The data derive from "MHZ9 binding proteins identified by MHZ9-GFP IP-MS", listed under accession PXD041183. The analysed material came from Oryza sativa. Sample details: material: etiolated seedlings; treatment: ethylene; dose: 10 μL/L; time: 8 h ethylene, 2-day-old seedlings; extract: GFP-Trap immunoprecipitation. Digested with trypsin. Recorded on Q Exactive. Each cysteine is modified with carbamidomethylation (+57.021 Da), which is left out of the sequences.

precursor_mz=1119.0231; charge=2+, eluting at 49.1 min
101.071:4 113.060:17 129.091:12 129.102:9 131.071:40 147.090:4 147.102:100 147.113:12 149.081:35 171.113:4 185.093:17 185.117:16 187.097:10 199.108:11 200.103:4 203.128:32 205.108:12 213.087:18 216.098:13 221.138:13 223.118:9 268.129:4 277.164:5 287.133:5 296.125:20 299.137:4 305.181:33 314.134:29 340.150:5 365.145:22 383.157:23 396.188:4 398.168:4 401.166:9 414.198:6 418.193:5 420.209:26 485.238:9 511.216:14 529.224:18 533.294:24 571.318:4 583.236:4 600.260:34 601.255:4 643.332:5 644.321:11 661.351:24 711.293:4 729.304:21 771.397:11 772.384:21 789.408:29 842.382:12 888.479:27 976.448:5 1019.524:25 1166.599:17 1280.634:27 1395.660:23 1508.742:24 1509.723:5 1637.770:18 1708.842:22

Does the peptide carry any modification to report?
Nope.

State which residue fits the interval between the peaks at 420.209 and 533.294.
Measured gap 113.085 versus residue mass 113.084: a match to leucine or isoleucine (L/I).

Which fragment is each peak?
y1 at 147.11; y3 at 305.18; y4 at 420.21; y5 at 533.29; y6 at 661.35; y7 at 789.41; y8 at 888.48; y9 at 1019.52; y10 at 1166.60; y11 at 1280.63; y12 at 1395.66; y13 at 1508.74; y14 at 1637.77; b2 at 213.09; b3 at 314.13; b4 at 401.17; b5 at 529.22; b6 at 600.26; b7 at 729.30; b8 at 842.38; y1-H2O at 129.10; y6-NH3 at 644.32; y7-H2O at 771.40; y7-NH3 at 772.38; b3-H2O at 296.13; b4-H2O at 383.16; b5-H2O at 511.22; b6-NH3 at 583.24; b7-H2O at 711.29; a2 at 185.09; internal PT-CO at 171.11; internal PT at 199.11; internal QA at 200.10; internal SQ at 216.10; internal SQA at 287.13; internal PTSQ at 414.20; internal QQLD at 485.24; immonium Q at 101.07

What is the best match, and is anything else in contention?
DPTSQAELDNFMVQQLDGTK [0.99]